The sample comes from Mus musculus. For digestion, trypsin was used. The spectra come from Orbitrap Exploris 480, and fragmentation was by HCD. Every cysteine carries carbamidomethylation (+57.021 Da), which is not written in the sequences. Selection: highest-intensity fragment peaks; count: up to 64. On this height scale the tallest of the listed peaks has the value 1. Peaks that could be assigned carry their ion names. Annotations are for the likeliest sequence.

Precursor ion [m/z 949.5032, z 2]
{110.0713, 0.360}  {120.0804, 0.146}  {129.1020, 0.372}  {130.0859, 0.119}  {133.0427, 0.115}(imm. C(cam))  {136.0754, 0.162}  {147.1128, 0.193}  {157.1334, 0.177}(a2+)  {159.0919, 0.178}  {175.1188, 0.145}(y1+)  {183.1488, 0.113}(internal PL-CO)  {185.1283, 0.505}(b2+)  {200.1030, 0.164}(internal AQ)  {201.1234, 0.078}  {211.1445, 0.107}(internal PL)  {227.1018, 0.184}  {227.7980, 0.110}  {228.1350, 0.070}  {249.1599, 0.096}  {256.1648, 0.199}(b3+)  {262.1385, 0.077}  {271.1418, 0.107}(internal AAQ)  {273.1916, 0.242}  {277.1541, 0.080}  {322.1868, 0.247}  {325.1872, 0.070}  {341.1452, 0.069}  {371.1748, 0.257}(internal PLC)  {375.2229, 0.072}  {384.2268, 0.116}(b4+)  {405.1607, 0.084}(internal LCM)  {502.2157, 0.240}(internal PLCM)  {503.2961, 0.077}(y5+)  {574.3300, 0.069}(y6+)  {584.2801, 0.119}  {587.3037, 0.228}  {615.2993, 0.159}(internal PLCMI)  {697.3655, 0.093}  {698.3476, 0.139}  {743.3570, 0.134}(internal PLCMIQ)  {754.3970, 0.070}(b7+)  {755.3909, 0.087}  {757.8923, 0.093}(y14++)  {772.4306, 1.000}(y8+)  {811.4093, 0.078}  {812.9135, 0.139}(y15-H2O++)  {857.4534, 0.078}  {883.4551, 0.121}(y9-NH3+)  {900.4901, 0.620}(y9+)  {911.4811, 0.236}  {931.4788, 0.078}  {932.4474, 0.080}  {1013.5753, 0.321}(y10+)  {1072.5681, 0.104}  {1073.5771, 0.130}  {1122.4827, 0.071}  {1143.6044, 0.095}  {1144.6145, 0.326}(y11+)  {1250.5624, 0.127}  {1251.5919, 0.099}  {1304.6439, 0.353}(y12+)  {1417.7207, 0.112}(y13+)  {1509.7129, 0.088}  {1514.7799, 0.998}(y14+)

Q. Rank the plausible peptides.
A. LAAQPLCMIQPTASGALR, probability 99%

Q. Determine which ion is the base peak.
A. mz=772.4306; ion=y8+; description=the last 8 residues (PTASGALR), charge 1+

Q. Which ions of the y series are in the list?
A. y1, y5, y6, y8, y9, y10, y11, y12, y13 and y14.

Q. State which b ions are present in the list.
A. b2, b3, b4 and b7.

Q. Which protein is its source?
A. Rhotekin (Rtkn, Q8C6B2), residues 300 to 317.